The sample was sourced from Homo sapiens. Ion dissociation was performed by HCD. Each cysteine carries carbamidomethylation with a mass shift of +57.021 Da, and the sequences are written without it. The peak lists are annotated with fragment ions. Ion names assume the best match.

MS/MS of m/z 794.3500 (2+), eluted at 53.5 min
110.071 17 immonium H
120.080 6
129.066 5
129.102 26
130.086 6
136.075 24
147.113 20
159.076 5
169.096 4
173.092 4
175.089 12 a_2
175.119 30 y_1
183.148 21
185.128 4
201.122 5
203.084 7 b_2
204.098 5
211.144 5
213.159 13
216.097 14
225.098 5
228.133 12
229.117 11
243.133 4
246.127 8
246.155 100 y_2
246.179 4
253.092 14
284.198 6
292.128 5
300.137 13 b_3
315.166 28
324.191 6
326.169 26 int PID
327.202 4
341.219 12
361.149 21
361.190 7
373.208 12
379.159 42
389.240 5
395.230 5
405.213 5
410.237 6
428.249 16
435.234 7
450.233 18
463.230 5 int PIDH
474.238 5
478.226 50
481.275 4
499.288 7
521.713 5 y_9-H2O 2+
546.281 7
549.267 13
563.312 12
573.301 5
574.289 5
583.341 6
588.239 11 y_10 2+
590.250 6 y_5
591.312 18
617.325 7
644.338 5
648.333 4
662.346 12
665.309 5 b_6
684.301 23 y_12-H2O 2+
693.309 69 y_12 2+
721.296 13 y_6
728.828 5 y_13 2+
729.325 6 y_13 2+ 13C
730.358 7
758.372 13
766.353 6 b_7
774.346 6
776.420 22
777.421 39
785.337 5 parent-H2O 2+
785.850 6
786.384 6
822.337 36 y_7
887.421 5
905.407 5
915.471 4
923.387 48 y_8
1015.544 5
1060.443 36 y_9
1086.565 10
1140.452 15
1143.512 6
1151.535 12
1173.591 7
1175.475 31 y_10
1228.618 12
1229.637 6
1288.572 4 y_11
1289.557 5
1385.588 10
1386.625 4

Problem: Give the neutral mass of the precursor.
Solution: That works out to 1586.685 Da: (m/z − 1.00728) × 2.

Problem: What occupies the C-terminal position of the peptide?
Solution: Arginine, i.e. R.

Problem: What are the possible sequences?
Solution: MAPIDHTTMNDDAR [confident, 99%]

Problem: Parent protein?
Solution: Protein AATF (AATF, Q9NY61), residues 527 to 540.

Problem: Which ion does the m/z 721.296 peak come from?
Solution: The peak at m/z 721.296 is the ion y_6, which here means the last 6 residues (MNDDAR), charge 1+.

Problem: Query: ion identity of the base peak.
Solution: m/z 246.155 is assigned as y_2, that is, the last 2 residues (AR), charge 1+.